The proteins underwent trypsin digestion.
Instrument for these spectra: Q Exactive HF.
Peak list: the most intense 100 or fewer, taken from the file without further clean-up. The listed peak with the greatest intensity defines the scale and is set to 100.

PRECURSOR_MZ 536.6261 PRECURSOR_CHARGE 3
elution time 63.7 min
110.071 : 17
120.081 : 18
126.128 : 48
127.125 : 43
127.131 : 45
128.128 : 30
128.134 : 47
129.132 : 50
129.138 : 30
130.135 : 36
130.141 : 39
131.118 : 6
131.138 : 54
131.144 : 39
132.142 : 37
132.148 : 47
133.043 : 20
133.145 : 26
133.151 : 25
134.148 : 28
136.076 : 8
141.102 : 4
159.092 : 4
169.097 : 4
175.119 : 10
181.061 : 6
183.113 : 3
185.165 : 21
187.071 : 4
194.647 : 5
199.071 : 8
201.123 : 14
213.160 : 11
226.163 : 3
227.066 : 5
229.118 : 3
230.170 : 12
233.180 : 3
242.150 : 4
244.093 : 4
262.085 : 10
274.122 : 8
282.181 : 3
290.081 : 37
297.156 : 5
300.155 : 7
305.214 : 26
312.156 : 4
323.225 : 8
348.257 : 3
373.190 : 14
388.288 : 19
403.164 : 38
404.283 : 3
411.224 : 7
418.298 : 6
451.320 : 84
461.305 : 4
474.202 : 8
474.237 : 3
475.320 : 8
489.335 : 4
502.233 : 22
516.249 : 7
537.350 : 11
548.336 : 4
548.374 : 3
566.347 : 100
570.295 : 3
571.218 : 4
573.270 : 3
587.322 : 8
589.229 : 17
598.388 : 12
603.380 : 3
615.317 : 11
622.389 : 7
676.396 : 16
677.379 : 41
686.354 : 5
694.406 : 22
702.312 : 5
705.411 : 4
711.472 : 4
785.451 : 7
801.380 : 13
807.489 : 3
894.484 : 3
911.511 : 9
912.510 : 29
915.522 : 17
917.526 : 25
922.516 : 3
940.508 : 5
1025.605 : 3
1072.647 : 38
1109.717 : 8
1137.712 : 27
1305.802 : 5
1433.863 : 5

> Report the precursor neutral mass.
The neutral mass is 1606.856 Da, from (m/z − 1.00728) × 3.

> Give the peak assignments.
566.347 is y2 | 451.320 is y1 | 131.138 is reporter ion | 129.132 is reporter ion | 126.128 is reporter ion | 132.148 is reporter ion | 128.134 is reporter ion | 127.131 is reporter ion | 127.125 is reporter ion | 677.379 is y3-NH3 | 130.141 is reporter ion | 131.144 is reporter ion | 403.164 is int(LC[Carbamidomethyl]E) | 132.142 is reporter ion | 130.135 is reporter ion | 128.128 is reporter ion | 129.138 is reporter ion | 134.148 is reporter ion | 133.145 is reporter ion | 305.214 is tag ion | 133.151 is reporter ion | 502.233 is b4 | 694.406 is y3 | 185.165 is a2 | 133.043 is imm. C(cam) | 676.396 is y3-H2O | 373.190 is b3 | 801.380 is b7 | 213.160 is b2 | 615.317 is b5 | 474.202 is int(C[Carbamidomethyl]ELA) | 587.322 is a5 | 300.155 is int(LAD) | 516.249 is int(LC[Carbamidomethyl]EL) | 686.354 is b6 | 548.336 is y2-H2O | 922.516 is y5 | 226.163 is y1++ | 474.237 is a4 | 807.489 is y4

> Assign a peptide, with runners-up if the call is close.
{"VLC[Carbamidomethyl]ELADLQDK[TMTpro]": "99%"}

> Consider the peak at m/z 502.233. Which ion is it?
It is b4 at m/z 502.233: the first 4 residues (VLCE), charge 1+.